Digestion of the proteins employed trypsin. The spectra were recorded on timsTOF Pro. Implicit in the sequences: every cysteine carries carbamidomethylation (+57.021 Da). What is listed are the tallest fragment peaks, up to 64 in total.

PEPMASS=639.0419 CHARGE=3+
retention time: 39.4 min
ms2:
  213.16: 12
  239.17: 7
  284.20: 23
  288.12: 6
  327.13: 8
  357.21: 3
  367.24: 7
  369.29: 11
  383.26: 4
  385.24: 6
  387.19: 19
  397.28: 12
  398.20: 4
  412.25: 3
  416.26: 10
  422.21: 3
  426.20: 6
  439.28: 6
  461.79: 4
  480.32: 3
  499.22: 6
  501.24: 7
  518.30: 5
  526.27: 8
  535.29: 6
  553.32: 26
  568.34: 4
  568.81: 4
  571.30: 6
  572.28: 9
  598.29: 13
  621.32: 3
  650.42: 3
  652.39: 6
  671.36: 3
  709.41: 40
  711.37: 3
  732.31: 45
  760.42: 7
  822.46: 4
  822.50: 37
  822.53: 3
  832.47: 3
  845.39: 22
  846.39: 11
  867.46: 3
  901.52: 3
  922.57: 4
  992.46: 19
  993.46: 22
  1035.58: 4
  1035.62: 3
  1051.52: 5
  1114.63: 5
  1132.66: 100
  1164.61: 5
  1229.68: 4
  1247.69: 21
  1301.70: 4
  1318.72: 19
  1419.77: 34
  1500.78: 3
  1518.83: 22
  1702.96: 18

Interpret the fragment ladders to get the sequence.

The 3+ precursor ion, m/z 639.0419, has neutral mass 1914.104 Da.

Starting from water plus a proton (19.018), the y series reads from the C-terminus:
y? 416.26: +397.24 = a stretch that the mass alone does not identify
y? 553.32: +137.06 = H
y? 652.39: +99.07 = V
y? 709.41: +57.02 = G
y? 822.50: +113.09 = L/I
y? 1035.62: +213.12 = possibly G + R, or N + V (order not shown)
y? 1132.66: +97.04 = P
y? 1247.69: +115.03 = D
y? 1318.72: +71.03 = A
y? 1419.77: +101.05 = T
y? 1518.83: +99.06 = V
y? 1702.96: +184.13 = possibly A + L/I (order not shown)
From: last y ion; to: whole peptide (MH+); difference: 212.15 = possibly L/I + V (order not shown)

b fragments, read from the N-terminus, starting with one proton (1.007):
b2 213.16: +212.15 = possibly L/I + V (order not shown)
b3 284.20: +71.04 = A
b4 397.28: +113.08 = L/I

Result: [gap 212.15]ALVTADP[gap 213.12]LGVH[gap 397.24], incomplete where a mass is shown. L stands for leucine or isoleucine, which have the same mass.

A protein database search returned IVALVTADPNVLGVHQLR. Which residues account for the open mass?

IV weighs 212.152, for the gap of 212.15.
NV weighs 213.111, for the gap of 213.12.
QLR weighs 397.244, for the gap of 397.24.
The whole peptide comes to 1914.105 Da, against 1914.104 measured.

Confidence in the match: 99%
Fragment assignments:
b2: 213.16
b3: 284.20
TAD internal: 288.12
DPN internal: 327.13
a4: 369.29
VALV internal: 383.26
b4: 397.28
y3: 416.26
GVHQ internal: 422.21
DPNV internal: 426.20
y9++: 518.30
y4: 553.32
b7-H2O: 650.42
y5: 652.39
y6: 709.41
y7: 822.50
y17++: 901.52
y9: 1035.62
y10: 1132.66
y11-H2O: 1229.68
y11: 1247.69
y12-NH3: 1301.70
y12: 1318.72
y13: 1419.77
y14: 1518.83
y16: 1702.96
Probable co-eluting peptide: GLLFICANPDR (2+), giving y4 501.24, y5 572.28, y6 732.31, y7 845.39, y8 992.46